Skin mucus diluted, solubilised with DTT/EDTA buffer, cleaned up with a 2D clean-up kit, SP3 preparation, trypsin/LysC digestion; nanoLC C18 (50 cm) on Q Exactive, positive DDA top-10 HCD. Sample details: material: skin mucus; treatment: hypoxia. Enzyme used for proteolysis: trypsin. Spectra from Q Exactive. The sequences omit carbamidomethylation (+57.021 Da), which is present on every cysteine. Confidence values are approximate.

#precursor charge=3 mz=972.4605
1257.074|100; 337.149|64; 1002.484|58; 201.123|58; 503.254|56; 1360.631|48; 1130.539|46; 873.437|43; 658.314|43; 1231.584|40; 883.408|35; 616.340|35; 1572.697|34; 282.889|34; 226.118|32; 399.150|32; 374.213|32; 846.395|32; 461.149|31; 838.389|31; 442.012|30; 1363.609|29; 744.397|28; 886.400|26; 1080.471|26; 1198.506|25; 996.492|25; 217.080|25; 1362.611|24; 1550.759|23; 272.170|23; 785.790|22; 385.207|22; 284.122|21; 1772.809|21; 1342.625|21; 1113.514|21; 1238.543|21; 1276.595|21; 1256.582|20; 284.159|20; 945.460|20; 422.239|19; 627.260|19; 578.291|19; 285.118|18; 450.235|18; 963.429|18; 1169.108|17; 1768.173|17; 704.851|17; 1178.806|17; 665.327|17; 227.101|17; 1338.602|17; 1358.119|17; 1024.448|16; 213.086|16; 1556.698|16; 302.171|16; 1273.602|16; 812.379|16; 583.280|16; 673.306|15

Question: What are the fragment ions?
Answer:
ion	m/z
y3 +QAR	374.213
y4 +E	503.254
y5 +I	616.340
y6 +Q	744.397
y7 +E	873.437
y8 +E	1002.484
y9 +Q	1130.539
y10 +T	1231.584
y11 +E	1360.631
b2 +EP	227.101
b7	812.379
b8 +A	883.408
b9 +I	996.492
y9-17	1113.514
y11-18	1342.625
y13-18	1556.698
b3-18	337.149
b4-18	450.235
b5-18	578.291
b6-18	665.327
int. SEED	461.149

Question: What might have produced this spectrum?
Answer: {"EPQIQSEAISEEDVETQEEQIEQAR": 0.90}